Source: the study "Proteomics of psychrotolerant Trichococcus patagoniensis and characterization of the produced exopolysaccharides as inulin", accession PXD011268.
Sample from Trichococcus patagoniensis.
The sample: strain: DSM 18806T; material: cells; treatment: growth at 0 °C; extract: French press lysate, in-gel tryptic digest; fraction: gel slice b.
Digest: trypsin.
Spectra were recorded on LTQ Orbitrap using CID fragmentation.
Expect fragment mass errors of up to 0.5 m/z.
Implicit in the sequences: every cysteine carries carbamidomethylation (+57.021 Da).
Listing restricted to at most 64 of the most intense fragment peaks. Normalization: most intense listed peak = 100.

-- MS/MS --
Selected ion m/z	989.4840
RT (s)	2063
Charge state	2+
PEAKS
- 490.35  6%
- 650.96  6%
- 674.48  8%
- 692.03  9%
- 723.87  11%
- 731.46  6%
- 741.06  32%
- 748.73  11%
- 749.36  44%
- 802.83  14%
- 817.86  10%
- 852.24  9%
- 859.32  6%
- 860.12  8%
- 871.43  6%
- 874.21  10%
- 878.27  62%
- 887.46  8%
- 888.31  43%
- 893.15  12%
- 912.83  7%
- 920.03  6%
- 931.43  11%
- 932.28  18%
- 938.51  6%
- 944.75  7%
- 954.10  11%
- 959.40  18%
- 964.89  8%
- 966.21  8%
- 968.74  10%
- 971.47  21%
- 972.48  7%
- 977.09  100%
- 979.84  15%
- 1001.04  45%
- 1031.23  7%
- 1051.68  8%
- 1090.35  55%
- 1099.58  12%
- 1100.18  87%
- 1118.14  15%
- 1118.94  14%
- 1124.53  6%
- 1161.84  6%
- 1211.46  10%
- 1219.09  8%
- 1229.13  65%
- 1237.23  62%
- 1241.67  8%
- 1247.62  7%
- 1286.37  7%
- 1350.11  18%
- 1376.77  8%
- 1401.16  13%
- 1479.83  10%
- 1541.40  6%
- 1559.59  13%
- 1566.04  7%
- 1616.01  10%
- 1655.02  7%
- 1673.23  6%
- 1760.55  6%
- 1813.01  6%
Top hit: NPAESELFIVEGDSAGGSAK
Est. probability: 99%
Lower-ranked matches: n/a
PTMs: none; Formula: C84H132N22O33; Mass error: +10.5 ppm; Matched intensity: 62%; Backbone bonds with an ion: 10 of 19; Protein: DNA gyrase subunit B (gyrB, A0A2T5IIJ3); Measured neutral mass: 1976.953 Da; Stretches of unproven order: P2-L7, S14-A15, G16-S18, A19-K20
Peak assignments: 692.03 (y8+), 749.36 (y9+), 878.27 (y10+), 977.09 (y11+), 1090.35 (y12+), 1237.23 (y13+), 932.28 (y19++), 741.06 (b7+), 888.31 (b8+), 1001.04 (b9+), 1100.18 (b10+), 1229.13 (b11+), 1286.37 (b12+), 1401.16 (b13+), 1559.59 (b15+), 1760.55 (b18+), 723.87 (b7-NH3+), 1211.46 (b11-H2O+), 1541.40 (b15-H2O+)